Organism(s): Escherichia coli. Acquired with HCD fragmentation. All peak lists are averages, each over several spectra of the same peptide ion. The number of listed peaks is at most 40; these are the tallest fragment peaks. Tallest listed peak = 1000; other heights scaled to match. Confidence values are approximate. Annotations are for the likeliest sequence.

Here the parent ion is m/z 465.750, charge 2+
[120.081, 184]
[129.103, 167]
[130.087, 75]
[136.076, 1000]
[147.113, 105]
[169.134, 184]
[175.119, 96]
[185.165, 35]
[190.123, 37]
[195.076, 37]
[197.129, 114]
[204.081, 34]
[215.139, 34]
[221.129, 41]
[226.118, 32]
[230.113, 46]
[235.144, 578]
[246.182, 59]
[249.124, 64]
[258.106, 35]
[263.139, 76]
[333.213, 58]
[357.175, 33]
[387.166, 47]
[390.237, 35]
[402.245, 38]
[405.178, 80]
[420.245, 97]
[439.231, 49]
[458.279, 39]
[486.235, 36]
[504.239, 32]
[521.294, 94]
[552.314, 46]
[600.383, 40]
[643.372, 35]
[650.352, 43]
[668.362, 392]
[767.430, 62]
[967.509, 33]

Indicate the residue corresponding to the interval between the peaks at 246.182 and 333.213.
Difference 87.031, in line with serine (S) (residue mass 87.032).

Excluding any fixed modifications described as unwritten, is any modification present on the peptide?
None to report.

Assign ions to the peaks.
147.113 [y1 +K] | 246.182 [y2 +V] | 333.213 [y3 +S] | 420.245 [y4 +S] | 521.294 [y5 +T] | 668.362 [y6 +F] | 767.430 [y7 +V] | 263.139 [b2 +YV] | 129.103 [y1-H2O] | 130.087 [y1-NH3] | 650.352 [y6-H2O] | 235.144 [a2] | 221.129 [internal FT-CO] | 249.124 [internal FT] | 120.081 [imm F] | 136.076 [imm Y]

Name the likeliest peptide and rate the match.
1) YVFTSSVK	confident

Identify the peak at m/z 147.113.
You are looking at y1 at m/z 147.113, which corresponds to the last residue (K), charge 1+.

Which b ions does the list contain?
b2.